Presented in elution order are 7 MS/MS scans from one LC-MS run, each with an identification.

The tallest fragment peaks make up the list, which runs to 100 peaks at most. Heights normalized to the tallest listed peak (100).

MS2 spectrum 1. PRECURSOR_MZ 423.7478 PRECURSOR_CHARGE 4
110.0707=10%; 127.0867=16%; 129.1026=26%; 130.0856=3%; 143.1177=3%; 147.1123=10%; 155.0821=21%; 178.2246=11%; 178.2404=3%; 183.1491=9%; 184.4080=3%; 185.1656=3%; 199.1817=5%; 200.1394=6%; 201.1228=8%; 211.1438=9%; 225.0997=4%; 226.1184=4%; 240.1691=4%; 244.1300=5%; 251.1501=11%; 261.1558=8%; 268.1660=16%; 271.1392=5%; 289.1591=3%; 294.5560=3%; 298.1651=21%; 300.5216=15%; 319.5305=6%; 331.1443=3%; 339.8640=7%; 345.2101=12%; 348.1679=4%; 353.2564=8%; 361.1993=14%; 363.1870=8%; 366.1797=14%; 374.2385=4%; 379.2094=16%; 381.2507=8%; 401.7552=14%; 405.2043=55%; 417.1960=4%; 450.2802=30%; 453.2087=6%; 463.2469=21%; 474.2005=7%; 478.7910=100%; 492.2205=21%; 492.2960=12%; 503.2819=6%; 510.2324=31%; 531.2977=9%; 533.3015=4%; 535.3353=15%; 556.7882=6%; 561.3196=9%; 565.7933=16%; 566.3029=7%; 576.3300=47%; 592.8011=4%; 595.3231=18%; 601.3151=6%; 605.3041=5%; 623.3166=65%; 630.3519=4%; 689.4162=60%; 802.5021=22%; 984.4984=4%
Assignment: DIHSGLIGPLLIC(cam)RK
Match confidence: high, 99%
Close rivals: none
Assignments:
478.7910  y8 2+
623.3166  b6
689.4162  y5
576.3300  y4
510.2324  b5
450.2802  y7 2+
129.1026  y1-H2O
802.5021  y6
155.0821  internal GP
492.2205  b5-H2O
463.2469  y3
595.3231  a6
127.0867  internal GP-CO
268.1660  y6 3+
535.3353  y9 2+
300.5216  y7 3+
401.7552  y6 2+
366.1797  b3
345.2101  y5 2+
251.1501  internal IH
147.1123  y1
110.0707  imm(H)
183.1491  internal PL-CO
211.1438  internal PL
201.1228  a2
381.2507  internal LIGP
453.2087  b4
319.5305  y8 3+
605.3041  b6-H2O
348.1679  b3-H2O
225.0997  internal HS
130.0856  y1-NH3

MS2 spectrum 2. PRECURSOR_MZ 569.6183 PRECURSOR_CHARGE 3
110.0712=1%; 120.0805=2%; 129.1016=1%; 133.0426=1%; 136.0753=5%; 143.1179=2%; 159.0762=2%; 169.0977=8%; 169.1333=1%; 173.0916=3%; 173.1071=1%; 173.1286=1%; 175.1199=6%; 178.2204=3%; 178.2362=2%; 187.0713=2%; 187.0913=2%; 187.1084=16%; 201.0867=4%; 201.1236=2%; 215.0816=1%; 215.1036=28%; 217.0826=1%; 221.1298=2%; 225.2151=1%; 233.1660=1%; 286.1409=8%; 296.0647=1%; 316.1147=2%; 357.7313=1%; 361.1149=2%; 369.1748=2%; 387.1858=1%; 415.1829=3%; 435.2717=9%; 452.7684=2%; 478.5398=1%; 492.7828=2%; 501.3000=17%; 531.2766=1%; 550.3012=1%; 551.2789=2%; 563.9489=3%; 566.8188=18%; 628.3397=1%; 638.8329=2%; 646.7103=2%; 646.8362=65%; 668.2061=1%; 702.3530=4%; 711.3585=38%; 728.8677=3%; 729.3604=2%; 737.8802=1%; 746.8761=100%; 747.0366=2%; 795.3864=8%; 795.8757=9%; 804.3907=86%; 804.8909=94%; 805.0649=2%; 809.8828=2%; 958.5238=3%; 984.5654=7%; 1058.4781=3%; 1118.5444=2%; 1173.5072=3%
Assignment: VDAEC(cam)MPVVRDFLR
Match confidence: high, 99%
Close rivals: none
Assignments:
746.8761  y12 2+
804.8909  y13 2+ iso1
804.3907  y13 2+
646.8362  y10 2+
711.3585  y11 2+
215.1036  b2
566.8188  y9 2+
501.3000  y8 2+
187.1084  a2
435.2717  y3
795.8757  y13-NH3 2+
286.1409  b3
795.3864  y13-H2O 2+
984.5654  y8-NH3
175.1199  y1
201.0867  internal AE
702.3530  y11-H2O 2+
173.0916  internal AE-CO
563.9489  precursor-NH3 3+
415.1829  b4
159.0762  internal DA-CO
120.0805  imm(F)
492.7828  y8-NH3 2+
316.1147  internal DAE
187.0713  internal DA
387.1858  a4
550.3012  y4
133.0426  imm(C(cam))

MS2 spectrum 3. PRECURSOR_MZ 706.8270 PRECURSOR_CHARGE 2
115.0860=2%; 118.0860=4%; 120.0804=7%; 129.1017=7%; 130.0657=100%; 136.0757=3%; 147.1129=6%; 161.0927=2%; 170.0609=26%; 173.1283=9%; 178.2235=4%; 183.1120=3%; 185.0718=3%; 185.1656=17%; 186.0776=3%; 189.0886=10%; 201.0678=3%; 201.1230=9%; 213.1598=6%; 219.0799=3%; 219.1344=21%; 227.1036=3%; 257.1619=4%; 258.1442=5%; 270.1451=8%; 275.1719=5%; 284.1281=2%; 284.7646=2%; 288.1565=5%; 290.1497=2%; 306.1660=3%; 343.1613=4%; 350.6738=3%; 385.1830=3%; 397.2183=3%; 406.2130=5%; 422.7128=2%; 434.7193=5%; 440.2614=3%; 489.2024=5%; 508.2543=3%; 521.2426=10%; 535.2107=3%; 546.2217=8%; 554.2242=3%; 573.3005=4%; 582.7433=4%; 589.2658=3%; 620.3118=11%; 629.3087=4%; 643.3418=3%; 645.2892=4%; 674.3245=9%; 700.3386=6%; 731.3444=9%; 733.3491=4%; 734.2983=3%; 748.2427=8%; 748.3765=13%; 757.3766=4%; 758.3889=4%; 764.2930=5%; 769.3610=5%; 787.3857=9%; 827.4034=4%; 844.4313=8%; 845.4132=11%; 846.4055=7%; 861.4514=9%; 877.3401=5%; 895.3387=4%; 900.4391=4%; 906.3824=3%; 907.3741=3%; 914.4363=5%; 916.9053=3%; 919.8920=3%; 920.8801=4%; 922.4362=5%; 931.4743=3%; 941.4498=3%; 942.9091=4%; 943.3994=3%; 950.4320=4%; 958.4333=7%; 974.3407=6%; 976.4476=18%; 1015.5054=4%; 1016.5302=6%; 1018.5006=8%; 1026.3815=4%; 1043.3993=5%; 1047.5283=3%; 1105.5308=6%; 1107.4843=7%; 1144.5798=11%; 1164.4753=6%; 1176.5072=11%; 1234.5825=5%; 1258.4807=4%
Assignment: IVGPEFDSMMSTV
Match confidence: high, 99%
Close rivals: none
Assignments:
219.1344  y2
976.4476  b9
185.1656  a2
1176.5072  b11-H2O
845.4132  b8
201.1230  y2-H2O
1107.4843  b10
120.0804  imm(F)
958.4333  b9-H2O
213.1598  b2
288.1565  y3-H2O
118.0860  y1
827.4034  b8-H2O
306.1660  y3
643.3418  b6
Likely also present: HTFSGVASVESSSGEAFHVGK (3+, m/z 707.34): y1 147.1129, y4 440.2614, b6 629.3087, b7 700.3386, y8 844.4313, y10 1018.5006, y11 1105.5308

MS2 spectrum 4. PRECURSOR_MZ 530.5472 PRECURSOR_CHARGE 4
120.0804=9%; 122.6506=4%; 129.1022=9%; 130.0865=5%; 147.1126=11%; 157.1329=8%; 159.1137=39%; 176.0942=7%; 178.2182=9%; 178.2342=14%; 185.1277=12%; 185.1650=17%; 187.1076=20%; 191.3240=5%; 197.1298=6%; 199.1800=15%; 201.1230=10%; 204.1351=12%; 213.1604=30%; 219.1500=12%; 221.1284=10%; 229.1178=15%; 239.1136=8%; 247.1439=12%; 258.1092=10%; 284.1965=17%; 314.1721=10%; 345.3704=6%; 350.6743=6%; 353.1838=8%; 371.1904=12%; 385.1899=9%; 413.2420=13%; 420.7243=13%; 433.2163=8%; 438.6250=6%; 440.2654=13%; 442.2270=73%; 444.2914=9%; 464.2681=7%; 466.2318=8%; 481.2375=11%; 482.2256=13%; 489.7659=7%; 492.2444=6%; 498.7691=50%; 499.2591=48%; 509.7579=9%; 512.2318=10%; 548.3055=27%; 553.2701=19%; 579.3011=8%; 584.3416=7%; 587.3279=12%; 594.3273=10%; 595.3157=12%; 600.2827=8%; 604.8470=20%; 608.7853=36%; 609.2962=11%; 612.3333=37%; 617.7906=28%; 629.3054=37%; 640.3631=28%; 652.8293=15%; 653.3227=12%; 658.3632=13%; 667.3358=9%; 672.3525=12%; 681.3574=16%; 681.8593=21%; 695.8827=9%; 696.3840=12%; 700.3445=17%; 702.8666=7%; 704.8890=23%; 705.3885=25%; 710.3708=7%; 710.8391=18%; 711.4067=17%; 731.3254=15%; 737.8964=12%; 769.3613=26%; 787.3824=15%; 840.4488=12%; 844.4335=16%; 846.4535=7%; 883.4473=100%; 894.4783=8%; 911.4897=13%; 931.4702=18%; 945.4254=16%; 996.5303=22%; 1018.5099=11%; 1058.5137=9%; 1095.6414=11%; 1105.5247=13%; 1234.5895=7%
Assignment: QIQELVEAIVLPMNHKEK
Match confidence: high, 98%
Close rivals: none
Assignments:
883.4473  y7
442.2270  y7 2+
498.7691  y8 2+
499.2591  b4
612.3333  b5
213.1604  internal LV
640.3631  y11 2+
548.3055  y9 2+
769.3613  y6-NH3
705.3885  y12 2+ iso1
704.8890  y12 2+
996.5303  y8
604.8470  y10 2+
185.1650  internal LV-CO
711.4067  b6
284.1965  internal AIV
229.1178  internal VE
482.2256  b4-NH3
911.4897  b8
413.2420  internal LVEA
658.3632  b17 3+
595.3157  b5-NH3
840.4488  b7
696.3840  y12-NH3 2+
185.1277  internal AI
147.1126  y1
481.2375  b4-H2O
201.1230  internal VE-CO
594.3273  b5-H2O
314.1721  internal EAI
258.1092  internal QE
129.1022  y1-H2O
695.8827  y12-H2O 2+
385.1899  y6-NH3 2+
157.1329  internal AI-CO
353.1838  b3-NH3
433.2163  y7-H2O 2+
584.3416  a5
489.7659  y8-H2O 2+
130.0865  y1-NH3
Likely also present: HTFSGVASVESSSGEAFHVGK (4+, m/z 530.76): y2 204.1351, b2 239.1136, y4 440.2654, y5 587.3279, b6 629.3054, b7 700.3445, y8 844.4335, y9 931.4702, y11 1105.5247

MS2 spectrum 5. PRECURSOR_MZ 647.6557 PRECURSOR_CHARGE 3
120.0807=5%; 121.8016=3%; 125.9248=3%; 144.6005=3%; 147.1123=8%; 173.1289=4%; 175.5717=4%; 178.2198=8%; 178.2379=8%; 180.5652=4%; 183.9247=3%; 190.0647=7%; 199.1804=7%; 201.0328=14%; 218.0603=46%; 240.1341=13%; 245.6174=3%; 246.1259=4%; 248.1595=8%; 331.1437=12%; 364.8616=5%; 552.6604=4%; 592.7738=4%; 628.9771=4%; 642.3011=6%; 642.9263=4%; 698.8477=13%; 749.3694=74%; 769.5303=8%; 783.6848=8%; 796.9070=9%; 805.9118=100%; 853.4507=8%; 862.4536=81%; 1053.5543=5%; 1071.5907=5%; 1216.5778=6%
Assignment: GC(cam)ILTLVERMDEEFTK
Match confidence: high, 99%
Close rivals: none
Assignments:
805.9118  y13 2+
862.4536  y14 2+
749.3694  y12 2+
218.0603  b2
698.8477  y11 2+
331.1437  b3
796.9070  y13-H2O 2+
853.4507  y14-H2O 2+
248.1595  y2
147.1123  y1
190.0647  a2
642.3011  y10 2+
120.0807  imm(F)
592.7738  y9 2+

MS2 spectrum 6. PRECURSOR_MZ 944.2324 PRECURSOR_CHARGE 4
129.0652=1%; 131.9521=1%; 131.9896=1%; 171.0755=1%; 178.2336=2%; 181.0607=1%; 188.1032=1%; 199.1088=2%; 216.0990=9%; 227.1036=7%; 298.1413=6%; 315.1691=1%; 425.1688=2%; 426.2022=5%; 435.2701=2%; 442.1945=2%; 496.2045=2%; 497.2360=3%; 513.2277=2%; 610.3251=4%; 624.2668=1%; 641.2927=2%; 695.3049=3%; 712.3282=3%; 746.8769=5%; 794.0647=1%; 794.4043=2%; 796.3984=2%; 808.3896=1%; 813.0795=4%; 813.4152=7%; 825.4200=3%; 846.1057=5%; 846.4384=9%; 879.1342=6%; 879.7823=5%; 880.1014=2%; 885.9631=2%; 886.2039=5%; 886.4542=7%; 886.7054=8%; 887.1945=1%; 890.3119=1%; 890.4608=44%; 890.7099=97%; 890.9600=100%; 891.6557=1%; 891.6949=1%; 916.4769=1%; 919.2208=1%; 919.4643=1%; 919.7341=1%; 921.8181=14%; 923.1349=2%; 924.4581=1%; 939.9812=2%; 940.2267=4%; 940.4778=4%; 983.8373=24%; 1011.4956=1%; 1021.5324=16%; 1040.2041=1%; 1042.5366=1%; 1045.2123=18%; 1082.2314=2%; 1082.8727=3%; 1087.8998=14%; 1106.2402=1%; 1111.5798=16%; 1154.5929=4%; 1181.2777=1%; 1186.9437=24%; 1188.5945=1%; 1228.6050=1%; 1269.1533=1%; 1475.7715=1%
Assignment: TNPEAQALWQVVGSSVIMRVDAEC(cam)MPVVRDFLR
Match confidence: fairly high, 90%
Close rivals: none
Assignments:
890.9600  y31 4+ iso2
890.7099  y31 4+ iso1
890.4608  y31 4+
983.8373  y25 3+
1186.9437  y31 3+
1045.2123  y27 3+
1021.5324  y26 3+
1111.5798  y29 3+
1087.8998  y28 3+
921.8181  y24 3+
846.4384  y22 3+ iso1
216.0990  b2
813.4152  y21 3+ iso1
298.1413  internal PEA
879.1342  y23 3+
846.1057  y22 3+
426.2022  internal PEAQ
746.8769  y12 2+
940.2267  precursor-NH3 4+ iso1
940.4778  precursor-NH3 4+ iso2
610.3251  internal PEAQAL
1154.5929  y30 3+
813.0795  y21 3+
825.4200  b8
497.2360  internal PEAQA
712.3282  b7
695.3049  b7-NH3
496.2045  b5-NH3
435.2701  y3
794.4043  y20 3+ iso1
513.2277  b5
425.1688  b4-NH3
939.9812  precursor-NH3 4+
442.1945  b4
641.2927  b6
624.2668  b6-NH3
794.0647  y20 3+
808.3896  b8-NH3
1011.4956  b9
188.1032  a2

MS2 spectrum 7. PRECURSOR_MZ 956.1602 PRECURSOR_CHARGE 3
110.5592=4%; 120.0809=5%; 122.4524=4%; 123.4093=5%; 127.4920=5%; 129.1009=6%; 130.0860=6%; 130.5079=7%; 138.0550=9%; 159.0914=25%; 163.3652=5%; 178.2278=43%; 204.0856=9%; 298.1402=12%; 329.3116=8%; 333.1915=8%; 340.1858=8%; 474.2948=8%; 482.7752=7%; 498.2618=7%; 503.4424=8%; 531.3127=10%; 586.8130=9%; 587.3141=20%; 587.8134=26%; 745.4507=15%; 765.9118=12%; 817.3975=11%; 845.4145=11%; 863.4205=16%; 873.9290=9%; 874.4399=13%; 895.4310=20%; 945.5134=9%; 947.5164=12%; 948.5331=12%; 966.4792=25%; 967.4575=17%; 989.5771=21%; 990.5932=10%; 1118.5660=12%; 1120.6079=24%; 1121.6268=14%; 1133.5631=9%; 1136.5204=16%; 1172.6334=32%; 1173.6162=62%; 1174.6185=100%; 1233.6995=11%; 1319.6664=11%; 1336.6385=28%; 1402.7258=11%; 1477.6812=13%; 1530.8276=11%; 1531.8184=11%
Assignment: KGGSGFSEITGDLSPAELMMLTIGDVIK
Match confidence: fairly high, 90%
Close rivals: none
Assignments:
1336.6385  b14
1120.6079  y10
989.5771  y9
863.4205  b9
1136.5204  b12
745.4507  y7
298.1402  internal PAE
765.9118  y14 2+
817.3975  b17 2+
1233.6995  y11
1531.8184  y14 iso1
1530.8276  y14
845.4145  b9-H2O
531.3127  y5
873.9290  b18 2+
474.2948  y4
129.1009  y1-H2O
130.0860  y1-NH3
120.0809  imm(F)

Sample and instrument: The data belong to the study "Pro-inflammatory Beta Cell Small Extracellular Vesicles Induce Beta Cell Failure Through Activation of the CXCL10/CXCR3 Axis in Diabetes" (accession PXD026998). In terms of species, the sample is from Mus musculus. Experimental condition: strain: MIN6; material: small extracellular vesicles from beta cells; treatment: pro-inflammatory cytokines. Cleavage enzyme: trypsin. The peptide ions were fragmented by HCD; the mass spectrometer was Orbitrap Fusion Lumos.